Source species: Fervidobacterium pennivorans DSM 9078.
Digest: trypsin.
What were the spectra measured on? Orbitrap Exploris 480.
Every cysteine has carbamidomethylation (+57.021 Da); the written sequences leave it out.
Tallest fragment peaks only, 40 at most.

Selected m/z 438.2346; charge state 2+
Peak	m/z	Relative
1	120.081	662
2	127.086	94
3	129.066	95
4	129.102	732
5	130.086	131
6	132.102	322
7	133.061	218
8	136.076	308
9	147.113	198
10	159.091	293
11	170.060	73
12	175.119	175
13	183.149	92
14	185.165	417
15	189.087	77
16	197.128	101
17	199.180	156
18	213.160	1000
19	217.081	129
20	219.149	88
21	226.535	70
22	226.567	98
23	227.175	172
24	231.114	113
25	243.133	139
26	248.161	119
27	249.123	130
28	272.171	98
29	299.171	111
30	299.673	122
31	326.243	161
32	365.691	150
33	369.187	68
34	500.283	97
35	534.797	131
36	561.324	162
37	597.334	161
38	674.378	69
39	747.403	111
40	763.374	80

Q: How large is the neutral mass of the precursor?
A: 874.455 Da, the result of (m/z minus 1.00728) times 2.

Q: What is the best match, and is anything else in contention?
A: GAWDVVTK 0.95

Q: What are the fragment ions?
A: 129.066 [b(2)], 129.102 [y(1)-H2O], 130.086 [y(1)-NH3], 147.113 [y(1)], 159.091 [immonium W], 248.161 [y(2)], 365.691 [y(6)-NH3 2+], 561.324 [y(5)], 747.403 [y(6)]

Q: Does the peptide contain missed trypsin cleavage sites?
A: None.